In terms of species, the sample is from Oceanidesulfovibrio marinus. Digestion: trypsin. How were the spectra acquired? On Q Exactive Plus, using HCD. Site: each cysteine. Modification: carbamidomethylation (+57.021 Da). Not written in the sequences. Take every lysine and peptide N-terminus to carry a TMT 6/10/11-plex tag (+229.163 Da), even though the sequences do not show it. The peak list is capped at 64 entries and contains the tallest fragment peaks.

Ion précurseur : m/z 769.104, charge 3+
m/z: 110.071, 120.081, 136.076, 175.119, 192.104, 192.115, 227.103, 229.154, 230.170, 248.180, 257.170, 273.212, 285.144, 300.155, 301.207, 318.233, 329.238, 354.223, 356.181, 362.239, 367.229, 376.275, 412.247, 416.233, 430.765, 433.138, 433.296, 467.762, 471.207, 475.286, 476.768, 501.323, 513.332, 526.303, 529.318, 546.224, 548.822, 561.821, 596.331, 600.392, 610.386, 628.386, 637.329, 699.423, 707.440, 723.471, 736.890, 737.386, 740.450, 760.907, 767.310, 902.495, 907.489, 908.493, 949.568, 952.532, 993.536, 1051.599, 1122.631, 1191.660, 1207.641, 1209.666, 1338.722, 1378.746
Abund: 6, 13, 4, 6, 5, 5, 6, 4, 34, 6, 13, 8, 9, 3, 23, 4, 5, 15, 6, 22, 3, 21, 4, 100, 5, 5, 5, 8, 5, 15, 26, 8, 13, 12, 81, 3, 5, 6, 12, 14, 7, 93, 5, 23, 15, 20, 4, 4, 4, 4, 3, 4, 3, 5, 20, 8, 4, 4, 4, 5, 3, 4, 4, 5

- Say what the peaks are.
  376.275 (y1 +K) | 513.332 (y2 +H) | 257.170 (y2++) | 723.471 (y4 +PL) | 362.239 (y4++) | 949.568 (y6 +PE) | 475.286 (y6++) | 548.822 (y7++ +F) | 367.229 (b1 +H) | 412.247 (b5++) | 952.532 (b6 +E) | 476.768 (b6++) | 1051.599 (b7 +V) | 526.303 (b7++) | 1122.631 (b8 +A) | 561.821 (b8++) | 1209.666 (b9 +S) | 467.762 (b6-H2O++) | 1191.660 (b9-H2O) | 596.331 (b9-H2O++) | 1338.722 (b10-H2O) | 300.155 (internal EVA) | 110.071 (immonium H) | 120.081 (immonium F) | 230.170 (intact tag)

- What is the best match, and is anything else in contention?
  HLLETEVASFPEPLHK, 99%

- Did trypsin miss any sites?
  Missed cleavages: none.